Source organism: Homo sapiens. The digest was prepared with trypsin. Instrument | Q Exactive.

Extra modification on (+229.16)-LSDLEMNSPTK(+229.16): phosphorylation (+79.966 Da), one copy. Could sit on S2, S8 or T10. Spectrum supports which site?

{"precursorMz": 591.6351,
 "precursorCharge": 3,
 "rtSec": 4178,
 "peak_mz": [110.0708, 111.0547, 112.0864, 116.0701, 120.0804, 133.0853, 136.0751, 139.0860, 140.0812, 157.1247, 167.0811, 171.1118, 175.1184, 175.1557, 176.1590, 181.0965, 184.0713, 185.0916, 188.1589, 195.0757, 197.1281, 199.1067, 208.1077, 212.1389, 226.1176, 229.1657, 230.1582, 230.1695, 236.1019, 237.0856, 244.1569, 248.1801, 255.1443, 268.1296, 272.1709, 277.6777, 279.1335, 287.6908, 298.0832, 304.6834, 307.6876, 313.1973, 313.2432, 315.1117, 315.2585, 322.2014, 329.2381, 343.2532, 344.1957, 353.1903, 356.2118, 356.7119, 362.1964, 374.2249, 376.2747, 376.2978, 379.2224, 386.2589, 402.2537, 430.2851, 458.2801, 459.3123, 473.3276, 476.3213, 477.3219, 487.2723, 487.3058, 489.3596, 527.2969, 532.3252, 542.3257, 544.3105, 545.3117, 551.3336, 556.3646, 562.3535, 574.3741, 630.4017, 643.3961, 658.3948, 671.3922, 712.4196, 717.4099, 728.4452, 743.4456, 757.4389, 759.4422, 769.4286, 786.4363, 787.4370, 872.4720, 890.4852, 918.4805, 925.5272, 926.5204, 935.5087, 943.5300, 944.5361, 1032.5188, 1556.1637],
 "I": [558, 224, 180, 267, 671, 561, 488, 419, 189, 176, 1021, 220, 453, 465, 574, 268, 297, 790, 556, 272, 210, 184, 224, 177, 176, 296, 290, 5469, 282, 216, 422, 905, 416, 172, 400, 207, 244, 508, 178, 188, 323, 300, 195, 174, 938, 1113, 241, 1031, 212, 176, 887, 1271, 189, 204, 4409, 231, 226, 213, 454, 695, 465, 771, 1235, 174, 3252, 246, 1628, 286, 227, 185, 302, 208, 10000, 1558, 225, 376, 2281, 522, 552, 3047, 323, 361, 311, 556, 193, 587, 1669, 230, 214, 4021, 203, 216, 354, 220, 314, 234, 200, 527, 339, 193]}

The site turns out to be S8: (+229.16)-LSDLEMNS(+79.97)PTK(+229.16). There is a fit between y3^2+ at 287.6908, y2 at 477.3219 and y3 at 574.3741 and S8, and none between y3^2+ at 287.6908, y2 at 477.3219 and y3 at 574.3741 and T10. Checked against b3 at 545.3117, b4 at 658.3948 and b5 at 787.4370: S8 fits, no fit for S2.

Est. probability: 99%
Interpreted peaks:
- y1, 376.2747
- y2, 477.3219
- y3, 574.3741
- y3^2+, 287.6908
- b1, 343.2532
- b2, 430.2851
- b3, 545.3117
- b4, 658.3948
- b5, 787.4370
- b6, 918.4805
- b7, 1032.5188
- y2-18, 459.3123
- y2-18^2+, 230.1582
- y3-18, 556.3646
- y4-98, 643.3961
- y4-98^2+, 322.2014
- y5-98, 757.4389
- y5-98^2+, 379.2224
- b3-18, 527.2969
- b5-18, 769.4286
- a1, 315.2585
- a4, 630.4017
- a5, 759.4422
- a6, 890.4852
- int. PT-28, 171.1118
- int. PT-18, 181.0965
- int. PT, 199.1067
- intact tag, 230.1695